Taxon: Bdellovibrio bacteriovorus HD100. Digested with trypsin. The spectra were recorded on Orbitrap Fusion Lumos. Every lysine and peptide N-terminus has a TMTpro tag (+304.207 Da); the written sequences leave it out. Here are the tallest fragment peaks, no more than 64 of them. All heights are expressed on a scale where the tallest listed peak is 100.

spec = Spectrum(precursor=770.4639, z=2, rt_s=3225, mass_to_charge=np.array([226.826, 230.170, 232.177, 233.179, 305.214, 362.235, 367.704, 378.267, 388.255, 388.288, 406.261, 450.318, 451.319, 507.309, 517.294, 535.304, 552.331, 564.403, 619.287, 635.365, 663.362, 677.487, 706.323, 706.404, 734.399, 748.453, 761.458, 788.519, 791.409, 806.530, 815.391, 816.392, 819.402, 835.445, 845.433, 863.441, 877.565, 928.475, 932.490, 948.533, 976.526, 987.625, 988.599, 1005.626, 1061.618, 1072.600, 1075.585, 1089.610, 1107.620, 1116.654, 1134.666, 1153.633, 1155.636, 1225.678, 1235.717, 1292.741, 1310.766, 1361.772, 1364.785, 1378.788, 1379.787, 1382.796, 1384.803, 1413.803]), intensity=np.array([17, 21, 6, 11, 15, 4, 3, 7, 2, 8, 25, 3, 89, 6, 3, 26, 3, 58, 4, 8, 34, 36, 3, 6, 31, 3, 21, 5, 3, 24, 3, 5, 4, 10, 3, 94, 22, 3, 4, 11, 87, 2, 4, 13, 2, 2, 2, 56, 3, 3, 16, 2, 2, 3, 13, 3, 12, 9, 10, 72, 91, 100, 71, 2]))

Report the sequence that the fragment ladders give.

Neutral mass 1538.913 Da (precursor m/z 770.4639, 2+).

y series, C-terminal residue first, counted from water plus a proton (19.018):
y1 451.319: +432.301 = K(+304.21)
y2 564.403: +113.084 = L/I
y3 677.487: +113.084 = L/I
y4 806.530: +129.043 = E
y5 877.565: +71.035 = A
y6 1005.626: +128.061 = Q
y7 1134.666: +129.040 = E
Step from the final y ion to the whole peptide (MH+): 405.25 = T with the terminal +304.21

b ions in order from the N-terminus, measured from a proton (1.007):
b1 406.261: +405.254 = T with the terminal +304.21
b2 535.304: +129.043 = E
b3 663.362: +128.058 = Q
b4 734.399: +71.037 = A
b5 863.441: +129.042 = E
b6 976.526: +113.085 = L/I
b7 1089.610: +113.084 = L/I
How far from the last b ion to MH+ minus water? 432.30 = K(+304.21)

The matched sequence, TEQAEIIK, has a theoretical mass of 1538.917 Da. The masses do not tell L from I, so that choice is not read from the ladders.

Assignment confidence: almost certain
Fragment ions: 305.214: intact tag; 378.267: a1; 406.261: b1; 451.319: y1; 507.309: a2; 517.294: b2-H2O; 535.304: b2; 564.403: y2; 635.365: a3; 663.362: b3; 677.487: y3; 706.404: a4; 734.399: b4; 761.458: prec-H2O^2+; 788.519: y4-H2O; 806.530: y4; 835.445: a5; 845.433: b5-H2O; 863.441: b5; 877.565: y5; 948.533: a6; 976.526: b6; 988.599: y6-NH3; 1005.626: y6; 1061.618: a7; 1089.610: b7; 1116.654: y7-H2O; 1134.666: y7